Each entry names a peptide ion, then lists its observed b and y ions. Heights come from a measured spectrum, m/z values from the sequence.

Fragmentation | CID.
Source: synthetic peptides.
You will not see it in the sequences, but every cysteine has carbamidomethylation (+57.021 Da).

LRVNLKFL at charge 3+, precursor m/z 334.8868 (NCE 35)
{132.102, 154}(y1) {185.134, 51}(b3^2) {242.156, 333}(b4^2) {260.678, 102}(y4^2) {270.192, 307}(b2) {279.170, 205}(y2)
{298.698, 154}(b5^2) {317.700, 205}(y5^2) {362.745, 77}(b6^2) {367.234, 589}(y6^2) {369.261, 77}(b3) {407.265, 615}(y3)
{436.279, 743}(b7^2) {445.285, 999}(y7^2) {483.304, 256}(b4) {520.349, 435}(y4) {596.388, 77}(b5) {634.392, 77}(y5)
{724.483, 26}(b6)

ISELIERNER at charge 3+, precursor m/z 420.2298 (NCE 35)
{201.123, 50}(b2) {352.178, 20}(y5^2) {408.720, 60}(y6^2) {465.262, 70}(y7^2) {529.783, 450}(y8^2) {573.299, 999}(y9^2)

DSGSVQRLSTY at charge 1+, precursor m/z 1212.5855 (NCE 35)
{730.348, 30}(b7) {1010.527, 30}(y9) {1031.512, 30}(b10) {1097.559, 999}(y10)

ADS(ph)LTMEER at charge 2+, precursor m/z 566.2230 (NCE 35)
{175.119, 70}(y1) {187.071, 50}(b2) {304.162, 500}(y2) {354.070, 70}(b3) {389.692, 20}(y6^2) {433.204, 370}(y3)
{467.154, 30}(b4) {473.191, 30}(y7^2) {530.704, 80}(y8^2) {665.292, 999}(y5) {699.242, 30}(b6) {778.376, 110}(y6)
{828.284, 30}(b7) {945.375, 110}(y7) {957.327, 20}(b8)